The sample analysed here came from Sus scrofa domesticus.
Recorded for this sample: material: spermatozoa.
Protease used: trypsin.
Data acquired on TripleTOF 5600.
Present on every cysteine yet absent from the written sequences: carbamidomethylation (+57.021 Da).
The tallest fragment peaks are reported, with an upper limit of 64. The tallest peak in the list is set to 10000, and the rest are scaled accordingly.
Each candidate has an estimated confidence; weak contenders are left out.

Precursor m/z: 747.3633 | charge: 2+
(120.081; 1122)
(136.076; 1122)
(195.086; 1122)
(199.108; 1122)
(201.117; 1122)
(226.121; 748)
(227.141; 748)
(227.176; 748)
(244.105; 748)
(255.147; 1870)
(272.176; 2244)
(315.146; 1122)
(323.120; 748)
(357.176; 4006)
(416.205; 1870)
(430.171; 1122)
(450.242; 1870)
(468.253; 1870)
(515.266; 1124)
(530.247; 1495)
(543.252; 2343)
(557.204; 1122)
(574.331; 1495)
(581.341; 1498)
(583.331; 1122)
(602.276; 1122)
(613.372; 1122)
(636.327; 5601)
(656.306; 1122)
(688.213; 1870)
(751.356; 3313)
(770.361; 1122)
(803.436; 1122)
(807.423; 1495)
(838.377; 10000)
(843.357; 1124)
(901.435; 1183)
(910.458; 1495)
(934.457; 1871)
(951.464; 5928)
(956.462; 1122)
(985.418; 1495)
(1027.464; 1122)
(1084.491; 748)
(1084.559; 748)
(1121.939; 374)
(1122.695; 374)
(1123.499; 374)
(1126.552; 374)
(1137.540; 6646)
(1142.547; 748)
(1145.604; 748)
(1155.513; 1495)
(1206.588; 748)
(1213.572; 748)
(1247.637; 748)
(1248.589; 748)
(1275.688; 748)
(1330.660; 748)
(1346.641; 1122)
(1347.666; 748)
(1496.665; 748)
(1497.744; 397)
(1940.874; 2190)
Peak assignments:
y3 +FQR: 450.242
y4 +W: 636.327
y5 +D: 751.356
y6 +S: 838.377
y7 +L: 951.464
y8 +W: 1137.540
b3 +LDQ: 357.176
b4 +W: 543.252
y9-NH3: 1248.589
b8-NH3: 1027.464
int QW: 315.146
int DQW: 430.171
immonium F: 120.081
Best match: LDQWLSDWFQR, probability 99%
Modifications: none; Molecular formula: C70H96N18O19; Calculated mass: 1492.7099 Da; Intensity explained: 44%; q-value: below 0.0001; Neutral mass: 1492.712 Da; Stretches of unproven order: L1-Q3, F9-R11